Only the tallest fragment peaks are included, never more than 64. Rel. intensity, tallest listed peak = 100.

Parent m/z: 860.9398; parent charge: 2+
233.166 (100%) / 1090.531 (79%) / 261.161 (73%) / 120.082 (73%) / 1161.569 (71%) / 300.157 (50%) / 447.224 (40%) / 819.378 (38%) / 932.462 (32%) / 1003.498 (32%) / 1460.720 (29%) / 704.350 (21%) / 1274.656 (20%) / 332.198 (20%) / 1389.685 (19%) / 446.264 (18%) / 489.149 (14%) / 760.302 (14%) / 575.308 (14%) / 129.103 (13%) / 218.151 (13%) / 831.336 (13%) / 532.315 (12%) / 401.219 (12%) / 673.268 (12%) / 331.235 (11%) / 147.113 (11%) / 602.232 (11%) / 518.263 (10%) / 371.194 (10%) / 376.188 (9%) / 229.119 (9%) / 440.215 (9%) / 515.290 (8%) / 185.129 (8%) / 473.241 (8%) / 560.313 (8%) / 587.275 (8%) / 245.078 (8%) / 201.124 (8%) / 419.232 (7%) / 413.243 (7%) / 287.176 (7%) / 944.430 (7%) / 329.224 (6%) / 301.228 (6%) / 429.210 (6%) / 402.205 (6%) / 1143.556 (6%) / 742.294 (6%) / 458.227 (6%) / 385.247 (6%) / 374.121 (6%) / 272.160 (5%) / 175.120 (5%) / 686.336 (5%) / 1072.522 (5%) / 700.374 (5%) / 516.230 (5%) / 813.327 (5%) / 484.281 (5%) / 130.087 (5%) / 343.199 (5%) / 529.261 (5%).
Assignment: FLADLASAIDEEDIAK, 99%
Modified residues: none; Molecular formula: C76H121N17O28; Calculated mass: 1719.8567 Da; Matched intensity: 83%; Bond coverage: 14 of 15; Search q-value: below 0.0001; Neutral mass: 1719.865 Da; Residues whose order the peaks leave open: F1-L2
Assigned peaks:
imm F 120.082
y1-18 129.103
y1-17 130.087
y1 147.113
LA internal 185.129
y2-17 201.124
y2 218.151
DL internal 229.119
a2 233.166
DE internal 245.078
b2 261.161
LAS internal 272.160
LAD internal 300.157
y3 331.235
b3 332.198
LASA internal 343.199
ADLA internal 371.194
DEE internal 374.121
LADL internal 413.243
a4 419.232
y4 446.264
b4 447.224
DEED internal 489.149
a5 532.315
b5 560.313
y5 575.308
y6-18 686.336
b7-18 700.374
y6 704.350
y7 819.378
y8 932.462
y9 1003.498
y10-18 1072.522
y10 1090.531
y11-18 1143.556
y11 1161.569
y12 1274.656
y13 1389.685
y14 1460.720

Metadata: Sample species: Arabidopsis thaliana. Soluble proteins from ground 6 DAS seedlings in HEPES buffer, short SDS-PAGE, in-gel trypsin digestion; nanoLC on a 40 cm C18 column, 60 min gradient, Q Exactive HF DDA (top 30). Recorded for this sample: strain: Col-0; genotype: wild type; material: seedlings (cotyledons); treatment: none (no lincomycin); time: 6 days after sowing; extract: soluble protein fraction. The proteins were cleaved with trypsin.